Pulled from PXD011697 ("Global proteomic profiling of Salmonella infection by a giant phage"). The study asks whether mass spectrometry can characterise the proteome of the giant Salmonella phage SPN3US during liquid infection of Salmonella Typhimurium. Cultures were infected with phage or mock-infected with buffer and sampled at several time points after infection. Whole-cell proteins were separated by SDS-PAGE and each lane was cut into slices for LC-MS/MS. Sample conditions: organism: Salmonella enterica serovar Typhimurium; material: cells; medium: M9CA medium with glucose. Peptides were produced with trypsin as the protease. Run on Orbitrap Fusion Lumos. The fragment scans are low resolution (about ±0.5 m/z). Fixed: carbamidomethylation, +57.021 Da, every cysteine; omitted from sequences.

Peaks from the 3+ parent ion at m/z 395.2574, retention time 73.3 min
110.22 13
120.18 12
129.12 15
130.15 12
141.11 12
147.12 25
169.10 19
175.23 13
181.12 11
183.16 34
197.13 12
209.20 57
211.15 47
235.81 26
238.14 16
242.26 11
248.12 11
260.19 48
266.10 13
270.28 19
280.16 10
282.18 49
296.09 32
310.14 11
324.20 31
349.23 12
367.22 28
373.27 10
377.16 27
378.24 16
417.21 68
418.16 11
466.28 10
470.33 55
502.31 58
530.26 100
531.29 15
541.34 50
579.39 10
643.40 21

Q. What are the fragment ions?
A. 129.12 a_1 or y_1-H2O; 147.12 y_1; 209.20 b_3^2+; 235.81 y_4^2+; 242.26 a_2 or y_2-H2O; 260.19 y_2; 270.28 b_2; 373.27 y_3; 417.21 b_3; 418.16 b_3 iso1; 470.33 y_4; 530.26 b_4; 531.29 b_4 iso1; 541.34 y_5; 643.40 b_5

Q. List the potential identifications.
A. {"RLM[Oxidation]LLAPIIK": 0.99}

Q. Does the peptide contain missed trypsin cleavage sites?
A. 1, namely after R1.